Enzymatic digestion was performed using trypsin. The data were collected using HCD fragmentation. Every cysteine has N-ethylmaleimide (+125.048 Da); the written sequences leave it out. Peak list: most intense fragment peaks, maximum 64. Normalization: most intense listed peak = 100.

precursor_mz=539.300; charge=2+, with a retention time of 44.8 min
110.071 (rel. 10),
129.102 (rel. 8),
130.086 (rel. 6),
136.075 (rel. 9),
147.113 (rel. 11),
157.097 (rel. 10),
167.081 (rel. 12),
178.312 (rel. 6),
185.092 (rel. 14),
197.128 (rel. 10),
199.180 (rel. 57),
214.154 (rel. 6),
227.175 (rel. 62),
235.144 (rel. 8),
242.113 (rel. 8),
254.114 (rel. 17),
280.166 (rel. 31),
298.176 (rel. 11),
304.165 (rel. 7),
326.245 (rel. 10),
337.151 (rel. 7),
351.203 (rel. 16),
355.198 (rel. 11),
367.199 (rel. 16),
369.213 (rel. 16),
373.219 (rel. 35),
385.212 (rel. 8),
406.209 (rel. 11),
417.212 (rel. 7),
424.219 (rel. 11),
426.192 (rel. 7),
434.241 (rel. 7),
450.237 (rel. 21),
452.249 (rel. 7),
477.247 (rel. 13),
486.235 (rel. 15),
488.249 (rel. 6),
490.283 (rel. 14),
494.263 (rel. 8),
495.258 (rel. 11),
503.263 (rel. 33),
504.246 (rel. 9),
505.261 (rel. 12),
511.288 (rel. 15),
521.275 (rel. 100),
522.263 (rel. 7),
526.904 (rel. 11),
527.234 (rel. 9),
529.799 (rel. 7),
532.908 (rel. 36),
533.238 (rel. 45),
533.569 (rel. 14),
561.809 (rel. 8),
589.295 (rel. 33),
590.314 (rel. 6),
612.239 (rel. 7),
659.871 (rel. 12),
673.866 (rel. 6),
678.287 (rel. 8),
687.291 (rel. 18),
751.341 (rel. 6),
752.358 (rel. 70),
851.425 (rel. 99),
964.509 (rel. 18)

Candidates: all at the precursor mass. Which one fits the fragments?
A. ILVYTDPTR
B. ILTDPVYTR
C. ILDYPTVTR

A - ILVYTDPTR. Matched b and y ion counts: 8 for A, 3 for B and 4 for C.

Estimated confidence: 0.99
Assignments:
imm. Y: 136.075
a2: 199.180
b2: 227.175
b3: 326.245
y3: 373.219
y7-H2O(2+): 417.212
y4: 488.249
y5: 589.295
y6: 752.358
y7: 851.425
y8: 964.509